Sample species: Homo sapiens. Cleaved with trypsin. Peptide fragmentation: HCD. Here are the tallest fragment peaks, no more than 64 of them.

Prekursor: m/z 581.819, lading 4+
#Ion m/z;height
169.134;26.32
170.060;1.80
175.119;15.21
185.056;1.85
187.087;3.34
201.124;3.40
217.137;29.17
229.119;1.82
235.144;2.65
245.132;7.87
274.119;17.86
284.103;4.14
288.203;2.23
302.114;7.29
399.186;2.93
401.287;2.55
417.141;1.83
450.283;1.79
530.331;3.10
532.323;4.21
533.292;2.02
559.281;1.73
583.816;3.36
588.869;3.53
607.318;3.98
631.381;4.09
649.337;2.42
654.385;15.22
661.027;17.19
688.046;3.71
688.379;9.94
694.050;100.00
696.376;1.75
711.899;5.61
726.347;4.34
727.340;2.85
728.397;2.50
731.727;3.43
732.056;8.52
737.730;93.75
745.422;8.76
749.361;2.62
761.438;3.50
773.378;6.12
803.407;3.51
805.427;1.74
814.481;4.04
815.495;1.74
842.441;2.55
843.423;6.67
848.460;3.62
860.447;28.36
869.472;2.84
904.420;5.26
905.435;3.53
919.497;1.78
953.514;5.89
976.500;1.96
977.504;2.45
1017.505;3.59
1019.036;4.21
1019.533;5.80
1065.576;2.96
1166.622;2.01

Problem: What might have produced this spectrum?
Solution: IMVSRSEVDMLKIRSEFKR, firm

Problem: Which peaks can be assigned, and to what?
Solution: 175.119 y1, 450.283 y3, 532.323 y8++, 588.869 y9++, 654.385 y10++, 711.899 y11++, 761.438 y12++, 869.472 y14++, 661.027 y16+++, 694.050 y17+++, 737.730 y18+++, 245.132 b2, 803.407 b7, 1017.505 b9, 649.337 y5-NH3, 805.427 y6-NH3, 217.137 a2, 201.124 int(EV-CO), 229.119 int(EV)

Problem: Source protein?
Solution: Annexin A2 (ANXA2, P07355), residues 291 to 309; it is shared, with other genes numbering 1.